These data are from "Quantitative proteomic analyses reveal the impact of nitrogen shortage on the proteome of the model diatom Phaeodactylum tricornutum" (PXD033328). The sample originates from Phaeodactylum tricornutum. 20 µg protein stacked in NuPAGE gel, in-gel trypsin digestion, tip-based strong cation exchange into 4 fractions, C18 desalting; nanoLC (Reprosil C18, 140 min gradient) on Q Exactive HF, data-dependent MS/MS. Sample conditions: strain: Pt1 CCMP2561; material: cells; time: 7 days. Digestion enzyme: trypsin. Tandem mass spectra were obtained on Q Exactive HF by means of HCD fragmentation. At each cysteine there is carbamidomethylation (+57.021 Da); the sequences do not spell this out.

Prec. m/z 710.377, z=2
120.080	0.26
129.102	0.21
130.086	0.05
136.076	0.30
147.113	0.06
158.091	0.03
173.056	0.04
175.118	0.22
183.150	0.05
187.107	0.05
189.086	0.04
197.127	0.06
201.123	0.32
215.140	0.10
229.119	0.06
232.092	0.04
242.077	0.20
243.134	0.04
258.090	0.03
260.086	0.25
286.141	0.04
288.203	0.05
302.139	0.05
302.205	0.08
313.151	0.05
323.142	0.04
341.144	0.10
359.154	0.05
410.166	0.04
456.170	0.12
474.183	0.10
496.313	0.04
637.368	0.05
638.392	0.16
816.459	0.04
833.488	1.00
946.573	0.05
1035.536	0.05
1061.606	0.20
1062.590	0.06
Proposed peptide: DGSVDIPVSLVYR
Chance of being right: 0.99
Share of listed intensity explained: 70% | Protein's organism: Phaeodactylum tricornutum | Neutral mass: 1418.739 Da
Annotation: 833.488 = y7, 201.123 = internal-SL, 136.076 = Y immonium, 260.086 = b3, 175.118 = y1, 1061.606 = y9, 242.077 = b3-H2O, 456.170 = b5-H2O, 341.144 = b4-H2O, 474.183 = b5, 229.119 = internal-DI, 197.127 = internal-PV, 187.107 = internal-SV, 946.573 = y8, 359.154 = b4, 637.368 = y5, 496.313 = internal-PVSLV, 232.092 = a3, 173.056 = b2, 816.459 = y7-NH3, 158.091 = y1-NH3